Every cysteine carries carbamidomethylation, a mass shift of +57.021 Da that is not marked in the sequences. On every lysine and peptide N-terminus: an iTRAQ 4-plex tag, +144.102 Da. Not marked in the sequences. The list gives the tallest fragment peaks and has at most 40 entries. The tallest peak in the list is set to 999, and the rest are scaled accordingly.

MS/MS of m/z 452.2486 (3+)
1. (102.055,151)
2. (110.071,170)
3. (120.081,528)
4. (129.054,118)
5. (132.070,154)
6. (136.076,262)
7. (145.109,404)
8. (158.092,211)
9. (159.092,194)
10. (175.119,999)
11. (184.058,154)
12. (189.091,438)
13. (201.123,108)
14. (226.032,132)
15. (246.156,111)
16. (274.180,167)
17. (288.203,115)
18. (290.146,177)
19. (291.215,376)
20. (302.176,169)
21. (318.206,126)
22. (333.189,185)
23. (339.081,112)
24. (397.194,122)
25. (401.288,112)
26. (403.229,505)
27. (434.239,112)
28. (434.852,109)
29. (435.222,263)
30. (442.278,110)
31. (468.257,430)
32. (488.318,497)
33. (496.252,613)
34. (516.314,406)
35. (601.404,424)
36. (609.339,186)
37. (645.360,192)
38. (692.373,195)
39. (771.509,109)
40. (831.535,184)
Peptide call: TSYLTELIDR (confidence 99%)
Formula: C57[13C]3H99N14[15N]O20 | Precursor error: -1.6 ppm | Explained intensity: 50% | Bond coverage: 9 of 9 | Precursor neutral mass: 1353.724 Da | Order not shown by the fragments: none
Fragment annotation:
- 102.055: imm. E
- 136.076: imm. Y
- 145.109: tag ion
- 158.092: y1-NH3+
- 175.119: y1+
- 246.156: b1+
- 290.146: y2+
- 333.189: b2+
- 403.229: y3+
- 468.257: a3+
- 496.252: b3+
- 516.314: y4+
- 609.339: b4+
- 645.360: y5+
- 692.373: b5-H2O+

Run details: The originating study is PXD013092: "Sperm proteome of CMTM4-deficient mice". This sample is of Mus musculus origin. Proteins were digested with trypsin. The peptides were measured on Q Exactive.